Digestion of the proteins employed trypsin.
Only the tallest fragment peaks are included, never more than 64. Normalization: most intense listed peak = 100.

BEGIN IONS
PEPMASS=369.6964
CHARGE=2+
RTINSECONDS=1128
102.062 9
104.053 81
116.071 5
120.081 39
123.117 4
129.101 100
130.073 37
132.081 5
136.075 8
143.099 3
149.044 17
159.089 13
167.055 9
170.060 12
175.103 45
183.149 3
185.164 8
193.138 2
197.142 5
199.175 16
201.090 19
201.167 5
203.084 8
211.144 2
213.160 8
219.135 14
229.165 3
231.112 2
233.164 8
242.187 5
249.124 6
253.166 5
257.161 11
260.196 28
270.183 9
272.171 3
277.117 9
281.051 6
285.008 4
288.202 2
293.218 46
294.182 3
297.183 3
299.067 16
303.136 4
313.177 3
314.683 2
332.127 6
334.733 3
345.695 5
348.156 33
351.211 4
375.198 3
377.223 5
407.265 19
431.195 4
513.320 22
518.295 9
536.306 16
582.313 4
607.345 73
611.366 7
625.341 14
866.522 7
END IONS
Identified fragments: {"219.135": "y(2) +TV", "536.306": "y(5) +GFL", "607.345": "y(6) +A", "203.084": "b(2) +MA", "518.295": "y(5)-H2O", "104.053": "imm M", "120.081": "imm F"}
Likeliest peptide: MAGFLTV
Confidence in the match: leaning, 75%